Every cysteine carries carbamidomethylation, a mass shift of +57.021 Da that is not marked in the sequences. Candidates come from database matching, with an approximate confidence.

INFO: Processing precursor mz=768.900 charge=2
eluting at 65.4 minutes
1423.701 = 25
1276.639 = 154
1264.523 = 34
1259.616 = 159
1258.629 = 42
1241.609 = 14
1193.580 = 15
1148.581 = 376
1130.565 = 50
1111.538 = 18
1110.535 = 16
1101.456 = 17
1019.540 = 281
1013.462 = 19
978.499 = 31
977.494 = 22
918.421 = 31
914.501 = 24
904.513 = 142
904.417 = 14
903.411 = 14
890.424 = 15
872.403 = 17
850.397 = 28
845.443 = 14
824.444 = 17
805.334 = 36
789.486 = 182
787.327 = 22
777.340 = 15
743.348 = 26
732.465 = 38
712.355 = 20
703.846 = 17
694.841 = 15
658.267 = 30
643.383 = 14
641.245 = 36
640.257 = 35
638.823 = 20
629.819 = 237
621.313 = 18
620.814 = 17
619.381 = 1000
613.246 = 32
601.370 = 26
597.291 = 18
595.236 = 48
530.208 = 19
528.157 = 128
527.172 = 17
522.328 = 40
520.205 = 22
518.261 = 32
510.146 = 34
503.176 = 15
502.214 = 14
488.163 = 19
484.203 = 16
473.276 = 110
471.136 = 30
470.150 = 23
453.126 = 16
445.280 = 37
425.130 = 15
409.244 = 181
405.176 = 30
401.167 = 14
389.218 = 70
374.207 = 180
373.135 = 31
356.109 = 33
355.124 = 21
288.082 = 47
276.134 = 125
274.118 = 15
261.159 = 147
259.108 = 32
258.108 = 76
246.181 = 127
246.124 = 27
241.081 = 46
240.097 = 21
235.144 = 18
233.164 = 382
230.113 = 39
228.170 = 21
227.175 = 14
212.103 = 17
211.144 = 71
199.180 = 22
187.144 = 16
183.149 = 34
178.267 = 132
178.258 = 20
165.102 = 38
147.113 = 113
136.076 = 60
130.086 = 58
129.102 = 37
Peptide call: LFQEDDGIPLYVK
Chance of being right: 99%
Competing matches: none close
PTMs: none; Share of listed intensity explained: 78%; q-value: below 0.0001; From protein: Cytochrome c oxidase subunit 7A2, mitochondrial (A0A8I5R2I8); Observed mass: 1535.785 Da; Order not fixed by the main ion series: none
Fragment annotation:
129.102 y1-H2O
130.086 y1-NH3
136.076 immonium Y
147.113 y1
183.149 int. IP-CO
211.144 int. IP
228.170 y2-H2O
230.113 int. QE-CO
233.164 a2
240.097 int. QE-H2O
246.181 y2
258.108 int. QE
261.159 b2
276.134 int. FQ
288.082 int. DDG
355.124 int. QED-H2O
373.135 int. QED
374.207 int. PLY
389.218 b3
401.167 int. DDGI
405.176 int. FQE
409.244 y3
473.276 int. PLYV
488.163 int. QEDD
518.261 b4
520.205 int. FQED
522.328 y4
619.381 y5
629.819 y11-H2O²⁺
638.823 y11²⁺
703.846 y12-NH3²⁺
712.355 y12²⁺
732.465 y6
777.340 a7
787.327 b7-H2O
789.486 y7
805.334 b7
890.424 a8
904.513 y8
918.421 b8
1019.540 y9
1111.538 b10-NH3
1130.565 y10-H2O
1148.581 y10
1258.629 y11-H2O
1259.616 y11-NH3
1276.639 y11
1423.701 y12

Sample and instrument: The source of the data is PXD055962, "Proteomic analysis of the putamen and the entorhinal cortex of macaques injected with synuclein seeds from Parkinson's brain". Sample details: organism: Papio (baboon). The enzyme used for digestion was trypsin. How were the spectra acquired? On Orbitrap Fusion Lumos, using HCD.